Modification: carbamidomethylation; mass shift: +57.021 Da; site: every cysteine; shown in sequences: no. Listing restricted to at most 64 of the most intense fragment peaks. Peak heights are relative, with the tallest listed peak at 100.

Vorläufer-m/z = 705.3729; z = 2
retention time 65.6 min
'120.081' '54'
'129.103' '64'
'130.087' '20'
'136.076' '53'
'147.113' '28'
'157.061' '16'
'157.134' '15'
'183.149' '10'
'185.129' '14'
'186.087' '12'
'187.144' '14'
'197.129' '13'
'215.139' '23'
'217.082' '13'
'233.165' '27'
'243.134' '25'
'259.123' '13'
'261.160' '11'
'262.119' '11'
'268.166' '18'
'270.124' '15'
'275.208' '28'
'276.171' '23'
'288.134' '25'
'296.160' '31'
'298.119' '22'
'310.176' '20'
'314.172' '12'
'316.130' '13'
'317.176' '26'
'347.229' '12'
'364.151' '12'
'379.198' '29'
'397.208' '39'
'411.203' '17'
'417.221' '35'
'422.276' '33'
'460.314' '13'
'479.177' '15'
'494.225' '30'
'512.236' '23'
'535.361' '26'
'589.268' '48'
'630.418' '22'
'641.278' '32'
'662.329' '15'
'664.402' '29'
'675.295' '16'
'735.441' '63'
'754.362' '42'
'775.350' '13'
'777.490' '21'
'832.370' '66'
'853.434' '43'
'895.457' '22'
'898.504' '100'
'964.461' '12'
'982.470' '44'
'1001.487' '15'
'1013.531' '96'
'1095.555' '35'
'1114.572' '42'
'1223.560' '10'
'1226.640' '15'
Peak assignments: 898.504 = y7; 1013.531 = y8; 129.103 = y1-18; 735.441 = y6; 120.081 = imm(F); 136.076 = imm(Y); 1114.572 = y9; 397.208 = b4; 422.276 = y3; 296.160 = b3; 494.225 = b5-18; 379.198 = b4-18; 664.402 = y5; 147.113 = y1; 275.208 = y2; 233.165 = internal LF-28; 535.361 = y4; 243.134 = internal EL; 512.236 = b5; 276.171 = internal FK; 215.139 = internal LT; 130.087 = y1-17; 268.166 = a3; 675.295 = b6; 157.134 = internal AL-28; 479.177 = internal DYAE; 185.129 = internal AL; 187.144 = internal LT-28; 197.129 = internal LT-18; 217.082 = internal TD; 364.151 = internal YAE; 314.172 = internal AEL; 261.160 = internal LF
First choice: (pyro)-QALTDYAELFKK
Probability: 99%
Close rivals: nothing close
Modifications: cyclisation to pyroglutamate on the N-terminus
Elemental formula: C66H100N14O20
Calculated monoisotopic mass: 1408.7238 Da
Bond coverage: 9 of 11
Precursor neutral mass: 1408.731 Da
Residues whose order the peaks leave open: Q1-L3
Probable second peptide in the scan: EWLEVLSDEYK, 2+, precursor 705.84. Ions: 310.176 = y2; 316.130 = b2; 641.278 = y5; 754.362 = y6; 853.434 = y7; 982.470 = y8; 1095.555 = y9

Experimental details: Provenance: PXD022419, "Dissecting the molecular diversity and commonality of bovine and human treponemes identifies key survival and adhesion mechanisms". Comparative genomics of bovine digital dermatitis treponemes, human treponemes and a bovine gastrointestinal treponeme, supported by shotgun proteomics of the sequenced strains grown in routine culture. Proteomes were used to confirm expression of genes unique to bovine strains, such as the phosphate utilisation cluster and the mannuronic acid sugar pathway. Sample conditions: organism: Treponema phagedenis; material: cell pellet. The sample was digested using trypsin. MS instrument: Q Exactive.